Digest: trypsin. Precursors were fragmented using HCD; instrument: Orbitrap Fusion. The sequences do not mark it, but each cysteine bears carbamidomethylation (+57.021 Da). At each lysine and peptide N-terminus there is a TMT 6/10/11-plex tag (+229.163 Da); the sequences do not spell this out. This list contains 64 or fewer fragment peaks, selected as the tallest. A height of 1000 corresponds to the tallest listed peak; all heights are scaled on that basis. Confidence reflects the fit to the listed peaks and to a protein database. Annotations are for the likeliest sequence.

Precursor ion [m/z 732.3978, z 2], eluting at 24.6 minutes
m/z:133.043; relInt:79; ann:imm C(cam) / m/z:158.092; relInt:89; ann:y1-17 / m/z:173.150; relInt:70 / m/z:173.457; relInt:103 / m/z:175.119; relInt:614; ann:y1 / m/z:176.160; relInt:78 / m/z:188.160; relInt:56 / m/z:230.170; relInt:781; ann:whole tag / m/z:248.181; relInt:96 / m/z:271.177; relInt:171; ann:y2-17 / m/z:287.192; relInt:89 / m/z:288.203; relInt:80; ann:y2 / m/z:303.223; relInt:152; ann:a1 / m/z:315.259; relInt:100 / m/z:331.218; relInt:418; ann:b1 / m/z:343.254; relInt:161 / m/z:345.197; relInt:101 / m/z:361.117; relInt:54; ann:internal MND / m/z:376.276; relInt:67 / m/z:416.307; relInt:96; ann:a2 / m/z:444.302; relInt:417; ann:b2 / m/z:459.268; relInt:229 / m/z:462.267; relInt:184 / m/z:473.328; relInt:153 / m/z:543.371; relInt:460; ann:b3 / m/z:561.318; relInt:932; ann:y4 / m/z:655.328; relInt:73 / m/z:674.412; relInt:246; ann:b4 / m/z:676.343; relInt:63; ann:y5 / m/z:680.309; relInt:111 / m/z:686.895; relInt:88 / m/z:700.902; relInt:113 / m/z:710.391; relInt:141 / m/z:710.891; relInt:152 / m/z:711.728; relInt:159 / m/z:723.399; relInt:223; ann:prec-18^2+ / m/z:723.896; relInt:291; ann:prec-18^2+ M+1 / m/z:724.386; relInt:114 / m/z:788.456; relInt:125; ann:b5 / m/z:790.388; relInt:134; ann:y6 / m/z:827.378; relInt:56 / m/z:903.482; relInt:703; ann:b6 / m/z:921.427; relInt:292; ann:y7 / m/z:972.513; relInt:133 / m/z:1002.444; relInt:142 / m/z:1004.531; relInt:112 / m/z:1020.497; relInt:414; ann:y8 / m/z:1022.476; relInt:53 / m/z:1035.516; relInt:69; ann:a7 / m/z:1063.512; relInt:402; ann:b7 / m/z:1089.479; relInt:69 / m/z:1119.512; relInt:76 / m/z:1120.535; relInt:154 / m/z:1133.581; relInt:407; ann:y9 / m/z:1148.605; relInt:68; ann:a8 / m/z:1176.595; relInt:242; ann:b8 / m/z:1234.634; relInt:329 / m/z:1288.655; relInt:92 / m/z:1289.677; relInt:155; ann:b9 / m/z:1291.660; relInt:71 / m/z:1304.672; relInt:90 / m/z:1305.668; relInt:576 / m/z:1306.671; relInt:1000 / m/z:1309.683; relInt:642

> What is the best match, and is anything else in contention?
TIVMNDCIIR
Confidence: 99%

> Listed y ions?
y1, y2, y4, y5, y6, y7, y8 and y9.

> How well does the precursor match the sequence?
Theoretical m/z 732.3992; mass error -1.9 ppm.

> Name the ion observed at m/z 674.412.
Ion: b4. m/z: 674.412. Corresponds to the first 4 residues (TIVM), charge 1+.

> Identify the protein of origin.
Dynactin subunit 5 (DCTN5, Q9BTE1), residues 40 to 49.